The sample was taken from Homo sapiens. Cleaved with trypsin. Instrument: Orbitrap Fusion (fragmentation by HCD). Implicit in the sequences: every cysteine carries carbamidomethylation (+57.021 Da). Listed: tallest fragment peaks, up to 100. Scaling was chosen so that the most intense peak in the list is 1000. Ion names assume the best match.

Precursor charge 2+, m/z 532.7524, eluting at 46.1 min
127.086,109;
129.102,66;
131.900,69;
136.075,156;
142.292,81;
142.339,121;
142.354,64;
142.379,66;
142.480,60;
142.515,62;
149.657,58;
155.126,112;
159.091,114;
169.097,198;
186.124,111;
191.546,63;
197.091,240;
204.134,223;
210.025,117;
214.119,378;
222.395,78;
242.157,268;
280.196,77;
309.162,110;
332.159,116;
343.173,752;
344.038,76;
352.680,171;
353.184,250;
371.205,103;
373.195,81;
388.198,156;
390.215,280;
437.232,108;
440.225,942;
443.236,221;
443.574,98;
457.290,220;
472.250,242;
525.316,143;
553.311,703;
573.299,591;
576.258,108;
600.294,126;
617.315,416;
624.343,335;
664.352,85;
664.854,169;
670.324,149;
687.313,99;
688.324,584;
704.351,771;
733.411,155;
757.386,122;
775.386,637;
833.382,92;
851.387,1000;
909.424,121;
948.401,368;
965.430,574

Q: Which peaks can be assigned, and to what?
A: imm Y (136.075), y1 (155.126), a2 (186.124), b2-NH3 (197.091), b2 (214.119), y2 (242.157), y3 (371.205), y4 (472.250), y5 (573.299), y6 (688.324), y7-H2O (833.382), y7 (851.387), y8-NH3 (948.401), y8 (965.430)

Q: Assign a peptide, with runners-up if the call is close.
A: VNYDTTESK(+8) (prob. 99%)